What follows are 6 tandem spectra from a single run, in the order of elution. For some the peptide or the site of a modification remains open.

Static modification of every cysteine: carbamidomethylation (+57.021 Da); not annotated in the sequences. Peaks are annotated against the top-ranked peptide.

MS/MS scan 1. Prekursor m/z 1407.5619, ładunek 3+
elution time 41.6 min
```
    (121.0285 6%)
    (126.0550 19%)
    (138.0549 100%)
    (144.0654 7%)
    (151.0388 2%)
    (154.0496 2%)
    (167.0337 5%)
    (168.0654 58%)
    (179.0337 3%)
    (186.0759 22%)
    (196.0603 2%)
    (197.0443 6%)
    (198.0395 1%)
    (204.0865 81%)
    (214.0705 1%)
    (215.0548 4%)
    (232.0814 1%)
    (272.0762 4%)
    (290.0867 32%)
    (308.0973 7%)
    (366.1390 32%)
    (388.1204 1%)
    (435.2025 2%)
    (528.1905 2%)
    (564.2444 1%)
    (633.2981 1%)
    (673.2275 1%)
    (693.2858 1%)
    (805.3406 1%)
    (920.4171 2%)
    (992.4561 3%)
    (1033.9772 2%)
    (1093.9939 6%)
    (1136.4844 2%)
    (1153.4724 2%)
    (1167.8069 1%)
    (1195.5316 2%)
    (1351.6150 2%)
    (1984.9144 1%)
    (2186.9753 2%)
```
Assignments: y3 (435.2025), y4 (564.2444), y5 (693.2858), y7 (920.4171), y9 (1136.4844), y11 (1351.6150), b6 (633.2981), HexNAc fragment (138.0549), HexNAc fragment (144.0654), HexNAc-2H2O (168.0654), HexNAc-H2O (186.0759), HexNAc (204.0865), NeuGc-H2O (290.0867), NeuGc (308.0973), HexHexNAc (366.1390), Hex2HexNAc (528.1905), Y0^2+ (992.4561), Y1^2+ (1093.9939), Y2^2+ (1195.5316), Y1 (2186.9753)
Top hit: GSNFN(HexNAc4Hex5NeuGc2)ISKTDNIEECQK (confidence 90%)
Theoretical neutral mass: 4219.6626 Da
Precursor mass error: +0.3 ppm
Cleavages seen: 6 of 16

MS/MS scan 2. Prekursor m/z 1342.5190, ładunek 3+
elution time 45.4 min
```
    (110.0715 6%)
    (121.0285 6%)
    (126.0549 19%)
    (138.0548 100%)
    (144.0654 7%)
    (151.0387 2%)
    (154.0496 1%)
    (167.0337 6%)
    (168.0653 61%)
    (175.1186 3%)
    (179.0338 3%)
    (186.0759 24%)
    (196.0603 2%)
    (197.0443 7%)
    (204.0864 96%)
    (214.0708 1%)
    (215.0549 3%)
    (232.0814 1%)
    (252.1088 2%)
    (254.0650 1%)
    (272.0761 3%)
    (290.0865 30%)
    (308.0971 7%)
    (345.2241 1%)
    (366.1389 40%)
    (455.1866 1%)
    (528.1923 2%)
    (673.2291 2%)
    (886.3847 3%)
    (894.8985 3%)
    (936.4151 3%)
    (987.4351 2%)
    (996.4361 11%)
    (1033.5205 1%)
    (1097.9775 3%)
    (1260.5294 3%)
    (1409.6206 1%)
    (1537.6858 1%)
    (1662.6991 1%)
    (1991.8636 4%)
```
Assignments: y1 (175.1186), y3 (345.2241), y8 (1033.5205), y11 (1409.6206), y12 (1537.6858), b2 (252.1088), HexNAc fragment (138.0548), HexNAc fragment (144.0654), HexNAc-2H2O (168.0653), HexNAc-H2O (186.0759), HexNAc (204.0864), NeuGc-H2O (290.0865), NeuGc (308.0971), HexHexNAc (366.1389), Hex2HexNAc (528.1923), Y0^2+ (894.8985), Y1^2+ (996.4361), Y2^2+ (1097.9775), Y1 (1991.8636), imm H (110.0715)
Top hit: HN(HexNAc4Hex5NeuGc2)QSCEWCQTLAVR (confidence 90%)
Theoretical neutral mass: 4024.5454 Da
Precursor mass error: -2.6 ppm
Cleavages seen: 5 of 13

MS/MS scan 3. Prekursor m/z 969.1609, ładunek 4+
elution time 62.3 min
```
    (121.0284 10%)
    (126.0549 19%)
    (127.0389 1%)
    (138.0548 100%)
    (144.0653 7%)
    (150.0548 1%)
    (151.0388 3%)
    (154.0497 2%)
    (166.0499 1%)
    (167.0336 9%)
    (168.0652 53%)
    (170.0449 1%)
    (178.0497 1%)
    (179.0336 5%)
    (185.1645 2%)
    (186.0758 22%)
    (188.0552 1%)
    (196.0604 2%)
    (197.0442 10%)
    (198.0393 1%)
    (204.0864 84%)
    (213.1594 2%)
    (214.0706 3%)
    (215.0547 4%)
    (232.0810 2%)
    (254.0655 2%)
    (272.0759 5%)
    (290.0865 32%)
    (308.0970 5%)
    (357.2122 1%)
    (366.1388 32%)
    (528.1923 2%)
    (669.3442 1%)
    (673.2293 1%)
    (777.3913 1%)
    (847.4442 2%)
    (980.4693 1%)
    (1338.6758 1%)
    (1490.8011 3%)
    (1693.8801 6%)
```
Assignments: y7 (777.3913), b2 (213.1594), b4 (357.2122), a2 (185.1645), HexNAc fragment (138.0548), HexNAc fragment (144.0653), HexNAc-2H2O (168.0652), HexNAc-H2O (186.0758), HexNAc (204.0864), NeuGc-H2O (290.0865), NeuGc (308.0970), HexHexNAc (366.1388), Hex2HexNAc (528.1923), Y1^2+ (847.4442), Y0 (1490.8011), Y1 (1693.8801)
Top hit: LVGSPFIGCTVVNK carrying about 2383 Da of N-glycan of unsettled composition (confidence 90%)

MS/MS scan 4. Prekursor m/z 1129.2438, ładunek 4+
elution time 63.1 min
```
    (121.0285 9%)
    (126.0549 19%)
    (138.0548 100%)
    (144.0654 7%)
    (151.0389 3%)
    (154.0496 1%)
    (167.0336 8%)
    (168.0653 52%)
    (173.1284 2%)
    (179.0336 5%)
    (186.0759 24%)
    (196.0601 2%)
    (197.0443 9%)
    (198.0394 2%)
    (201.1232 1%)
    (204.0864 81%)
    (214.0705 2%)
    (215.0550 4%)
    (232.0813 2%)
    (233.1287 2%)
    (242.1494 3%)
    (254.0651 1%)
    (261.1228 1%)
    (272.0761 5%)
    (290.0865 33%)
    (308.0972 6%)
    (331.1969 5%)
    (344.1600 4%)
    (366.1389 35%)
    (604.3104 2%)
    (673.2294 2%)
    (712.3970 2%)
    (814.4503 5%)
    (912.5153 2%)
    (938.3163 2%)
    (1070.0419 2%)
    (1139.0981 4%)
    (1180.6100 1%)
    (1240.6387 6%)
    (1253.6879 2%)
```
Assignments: y3 (331.1969), y5 (604.3104), y7 (814.4503), b2 (242.1494), HexNAc fragment (138.0548), HexNAc fragment (144.0654), HexNAc-2H2O (168.0653), HexNAc-H2O (186.0759), HexNAc (204.0864), NeuGc-H2O (290.0865), NeuGc (308.0972), HexHexNAc (366.1389), Y0^2+ (1139.0981), Y1^2+ (1240.6387)
Top hit: LQTPLN(HexNAc4Hex5NeuGc2)YTEFQKPICLPSK (confidence 90%)
Theoretical neutral mass: 4512.9498 Da
Precursor mass error: -0.8 ppm
Cleavages seen: 4 of 18

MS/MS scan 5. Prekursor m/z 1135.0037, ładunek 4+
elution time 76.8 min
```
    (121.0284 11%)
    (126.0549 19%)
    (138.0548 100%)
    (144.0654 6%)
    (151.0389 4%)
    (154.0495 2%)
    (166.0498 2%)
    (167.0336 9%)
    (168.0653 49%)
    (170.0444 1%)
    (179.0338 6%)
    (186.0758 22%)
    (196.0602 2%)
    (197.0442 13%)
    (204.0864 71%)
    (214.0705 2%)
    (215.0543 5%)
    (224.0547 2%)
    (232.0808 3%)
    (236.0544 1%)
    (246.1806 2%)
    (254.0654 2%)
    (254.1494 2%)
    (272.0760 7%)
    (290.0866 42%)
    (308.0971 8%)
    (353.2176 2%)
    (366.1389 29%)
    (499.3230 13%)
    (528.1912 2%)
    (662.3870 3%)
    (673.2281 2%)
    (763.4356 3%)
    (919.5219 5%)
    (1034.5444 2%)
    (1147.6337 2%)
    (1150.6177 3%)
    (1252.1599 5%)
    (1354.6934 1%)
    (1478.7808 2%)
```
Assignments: y2 (246.1806), y5 (499.3230), y6 (662.3870), y7 (763.4356), y9 (919.5219), y10 (1034.5444), y11 (1147.6337), y14 (1478.7808), HexNAc fragment (138.0548), HexNAc fragment (144.0654), HexNAc-2H2O (168.0653), HexNAc-H2O (186.0758), HexNAc (204.0864), NeuGc-H2O (290.0866), NeuGc (308.0971), HexHexNAc (366.1389), Hex2HexNAc (528.1912), Y0^2+ (1150.6177), Y1^2+ (1252.1599), PGV internal (254.1494), PGVV internal (353.2176)
Top hit: KAFITN(HexNAc4Hex5NeuGc2)FSMIIDGVTYPGVVK (confidence 90%)
Theoretical neutral mass: 4535.9909 Da
Precursor mass error: -1.1 ppm
Cleavages seen: 8 of 20

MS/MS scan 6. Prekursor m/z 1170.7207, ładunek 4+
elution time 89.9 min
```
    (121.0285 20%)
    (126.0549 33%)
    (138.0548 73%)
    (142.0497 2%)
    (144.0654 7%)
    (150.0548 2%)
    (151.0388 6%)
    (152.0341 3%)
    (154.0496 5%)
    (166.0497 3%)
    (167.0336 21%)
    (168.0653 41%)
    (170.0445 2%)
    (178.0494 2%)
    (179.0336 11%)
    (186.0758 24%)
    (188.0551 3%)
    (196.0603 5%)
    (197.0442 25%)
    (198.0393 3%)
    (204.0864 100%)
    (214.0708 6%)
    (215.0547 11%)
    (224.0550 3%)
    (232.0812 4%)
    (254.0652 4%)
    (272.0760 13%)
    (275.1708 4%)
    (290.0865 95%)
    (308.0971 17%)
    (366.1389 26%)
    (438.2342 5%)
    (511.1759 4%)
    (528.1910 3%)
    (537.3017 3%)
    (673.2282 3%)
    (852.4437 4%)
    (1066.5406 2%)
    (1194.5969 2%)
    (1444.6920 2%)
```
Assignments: nothing assigned
Top hit: no peptide assigned

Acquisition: The sample originates from Mus musculus. The sample: strain: CD1; material: plasma; extract: heparin-bound fraction; health: normal pancreas. Protein cleavage by trypsin. The instrument was Q Exactive.